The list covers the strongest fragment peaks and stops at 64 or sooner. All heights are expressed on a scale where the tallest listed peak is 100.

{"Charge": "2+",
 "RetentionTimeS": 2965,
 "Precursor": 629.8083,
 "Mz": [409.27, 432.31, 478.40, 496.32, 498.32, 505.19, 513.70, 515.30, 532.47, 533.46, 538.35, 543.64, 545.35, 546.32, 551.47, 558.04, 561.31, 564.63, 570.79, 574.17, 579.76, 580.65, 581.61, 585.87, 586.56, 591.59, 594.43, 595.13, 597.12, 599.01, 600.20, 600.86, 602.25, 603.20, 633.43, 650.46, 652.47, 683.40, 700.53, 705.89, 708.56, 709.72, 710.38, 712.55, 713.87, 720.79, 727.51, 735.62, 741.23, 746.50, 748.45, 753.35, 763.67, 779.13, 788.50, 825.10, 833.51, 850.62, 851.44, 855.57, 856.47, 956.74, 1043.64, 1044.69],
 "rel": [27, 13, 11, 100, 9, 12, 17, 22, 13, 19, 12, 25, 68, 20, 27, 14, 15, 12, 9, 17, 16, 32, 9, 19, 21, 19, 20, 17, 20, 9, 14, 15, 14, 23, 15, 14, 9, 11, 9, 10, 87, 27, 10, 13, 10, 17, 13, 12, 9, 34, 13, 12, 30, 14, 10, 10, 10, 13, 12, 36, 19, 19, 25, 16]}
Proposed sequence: TNSTFVISSM(+15.99)R - 99%
Calculated monoisotopic mass: 1257.6023 Da | Precursor error: -0.2 ppm | Backbone bonds with an ion: 7 of 10 | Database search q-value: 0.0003 | From protein: Lrp/AsnC family transcriptional regulator (FQA18_02725, A0A558GEG8) | Location: 130-140 | Taxon: Haloferax volcanii
Annotation: 409.27 = y(3), 496.32 = y(4), 708.56 = y(6), 855.57 = y(7), 956.74 = y(8), 1043.64 = y(9), 551.47 = b(5), 650.46 = b(6), 850.62 = b(8), 633.43 = b(6)-NH3, 746.50 = b(7)-NH3, 833.51 = b(8)-NH3, 709.72 = y(6) 13C, 856.47 = y(7) 13C, 1044.69 = y(9) 13C

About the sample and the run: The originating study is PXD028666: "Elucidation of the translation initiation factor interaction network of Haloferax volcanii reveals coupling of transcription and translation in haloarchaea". Species sampled: Haloferax volcanii. The sample: material: cytoplasmic extract, nickel affinity eluate; extract: His6-tag co-affinity isolation, tryptic digest. Protease: trypsin. Acquired on LTQ Orbitrap Velos with CID. Fragment masses are of low resolution, good to about 0.5 m/z.